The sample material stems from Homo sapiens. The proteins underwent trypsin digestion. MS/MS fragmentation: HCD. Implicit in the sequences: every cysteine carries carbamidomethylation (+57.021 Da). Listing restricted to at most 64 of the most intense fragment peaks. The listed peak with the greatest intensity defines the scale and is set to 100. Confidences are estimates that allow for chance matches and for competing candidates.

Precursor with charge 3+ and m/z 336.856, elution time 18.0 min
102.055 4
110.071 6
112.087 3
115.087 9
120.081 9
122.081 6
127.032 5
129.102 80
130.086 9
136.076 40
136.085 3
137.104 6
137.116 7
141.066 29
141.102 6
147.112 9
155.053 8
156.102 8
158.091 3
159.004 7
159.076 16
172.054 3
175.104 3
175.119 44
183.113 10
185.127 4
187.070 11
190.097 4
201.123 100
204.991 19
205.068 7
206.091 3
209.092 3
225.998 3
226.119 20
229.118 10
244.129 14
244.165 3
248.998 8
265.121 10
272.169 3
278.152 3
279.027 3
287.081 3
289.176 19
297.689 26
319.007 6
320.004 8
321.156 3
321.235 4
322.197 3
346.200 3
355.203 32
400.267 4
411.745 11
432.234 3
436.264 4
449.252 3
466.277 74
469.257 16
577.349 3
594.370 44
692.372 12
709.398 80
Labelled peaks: internal DI-CO 201.123 | y5 709.398 | y3 466.277 | y4 594.370 | y1 175.119 | Y immonium 136.076 | y5²⁺ 355.203 | y4²⁺ 297.689 | y4-NH3²⁺ 289.176 | a2 159.076 | y7²⁺ 469.257 | internal DK 244.129 | y5-NH3 692.372 | y6²⁺ 411.745 | b2 187.070 | internal DI 229.118 | y4-NH3 577.349 | y1-NH3 158.091 | R-NH3 immonium 112.087 | y5-H2O²⁺ 346.200 | y3-NH3 449.252 | y2-NH3 321.156
Sequence: ADIDKKYR
Estimated confidence: near certain
Monoisotopic mass: 1007.5400 Da; Protein's organism: Homo sapiens; Observed mass: 1007.546 Da; Order not fixed by the main ion series: K6-Y7